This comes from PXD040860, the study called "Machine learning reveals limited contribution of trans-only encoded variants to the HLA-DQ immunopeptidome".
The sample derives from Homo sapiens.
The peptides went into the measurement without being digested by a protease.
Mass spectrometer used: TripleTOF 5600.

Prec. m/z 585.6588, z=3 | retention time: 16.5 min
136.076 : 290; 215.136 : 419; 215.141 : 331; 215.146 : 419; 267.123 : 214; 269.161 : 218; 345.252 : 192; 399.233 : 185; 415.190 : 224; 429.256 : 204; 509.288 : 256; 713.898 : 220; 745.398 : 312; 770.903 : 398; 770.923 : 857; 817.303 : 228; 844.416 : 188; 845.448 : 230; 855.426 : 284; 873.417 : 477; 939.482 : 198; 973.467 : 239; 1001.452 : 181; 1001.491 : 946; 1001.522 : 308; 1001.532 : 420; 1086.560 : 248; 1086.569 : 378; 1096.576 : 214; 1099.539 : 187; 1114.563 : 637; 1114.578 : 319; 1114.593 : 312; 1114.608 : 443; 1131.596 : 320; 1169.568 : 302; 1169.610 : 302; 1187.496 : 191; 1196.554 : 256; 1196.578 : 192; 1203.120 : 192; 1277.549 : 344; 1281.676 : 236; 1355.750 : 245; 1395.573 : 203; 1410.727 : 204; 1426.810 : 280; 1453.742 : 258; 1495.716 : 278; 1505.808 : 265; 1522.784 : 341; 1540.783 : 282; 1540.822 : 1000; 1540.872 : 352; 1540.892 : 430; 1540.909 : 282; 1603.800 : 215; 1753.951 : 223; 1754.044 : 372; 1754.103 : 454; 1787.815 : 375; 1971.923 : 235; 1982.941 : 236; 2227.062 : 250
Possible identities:
1. EIRQMSGAQIKIANPV | very likely
PTMs: none; Elemental formula: C75H131N23O23S; Calculated mass: 1753.9509 Da; Error: +2.1 ppm; Matched intensity: 33%; Observed mass: 1753.955 Da; Order taken from the database: E1-R3, Q4-A8, K11-I12, P15-V16
Peak labels:
215.141: y2+
399.233: b3+
509.288: b4-H2O+
713.898: b13++
770.923: b14++
855.426: b8-H2O+
873.417: b8+
1001.491: b9+
1086.569: a10+
1096.576: b10-H2O+
1114.563: b10+
1355.750: b12+
1426.810: b13+
1522.784: b14-H2O+
1540.822: b14+